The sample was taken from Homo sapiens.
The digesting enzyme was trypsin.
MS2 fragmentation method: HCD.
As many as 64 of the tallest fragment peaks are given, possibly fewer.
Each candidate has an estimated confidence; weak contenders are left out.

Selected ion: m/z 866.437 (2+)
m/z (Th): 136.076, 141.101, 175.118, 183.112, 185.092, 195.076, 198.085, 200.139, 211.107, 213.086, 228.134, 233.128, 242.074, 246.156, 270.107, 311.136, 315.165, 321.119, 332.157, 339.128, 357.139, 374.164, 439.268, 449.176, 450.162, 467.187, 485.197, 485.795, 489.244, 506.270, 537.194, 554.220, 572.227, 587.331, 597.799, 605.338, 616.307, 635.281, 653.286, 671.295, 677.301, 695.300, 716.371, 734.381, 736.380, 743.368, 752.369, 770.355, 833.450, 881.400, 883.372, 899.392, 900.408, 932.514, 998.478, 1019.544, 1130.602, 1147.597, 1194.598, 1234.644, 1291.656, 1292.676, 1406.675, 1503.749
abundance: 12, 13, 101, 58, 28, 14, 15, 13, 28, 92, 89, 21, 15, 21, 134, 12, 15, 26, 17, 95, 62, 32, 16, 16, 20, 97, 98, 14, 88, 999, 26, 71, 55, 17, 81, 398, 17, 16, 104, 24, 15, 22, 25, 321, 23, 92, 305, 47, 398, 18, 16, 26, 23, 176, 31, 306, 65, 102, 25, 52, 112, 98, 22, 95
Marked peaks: 175.118 y1 +R | 246.156 y2 +A | 506.270 y4 +PY | 605.338 y5 +V | 734.381 y6 +E | 833.450 y7 +V | 932.514 y8 +V | 1019.544 y9 +S | 1147.597 y10 +Q | 1234.644 y11 +S | 1291.656 y12 +G | 1406.675 y13 +D | 1503.749 y14 +P | 752.369 y14++ | 228.134 b2 +IN | 489.244 y4-NH3 | 716.371 y6-H2O | 743.368 y14-H2O++ | 211.107 b2-NH3 | 695.300 b7-NH3 | 881.400 b9-NH3 | 200.139 a2 | 185.092 internal PD-CO | 213.086 internal PD | 270.107 internal PDG | 315.165 internal QSV | 332.157 internal PYA | 357.139 internal PDGS | 485.197 internal PDGSQ | 572.227 internal PDGSQS | 136.076 immonium Y
Ranking:
1. INPDGSQSVVEVPYAR selected as M+1 | 90%
PTMs: none
Molecular formula: C75H119N21O26
Calculated mass: 1729.8635 Da
Backbone bonds with an ion: 13 of 15
Species: Homo sapiens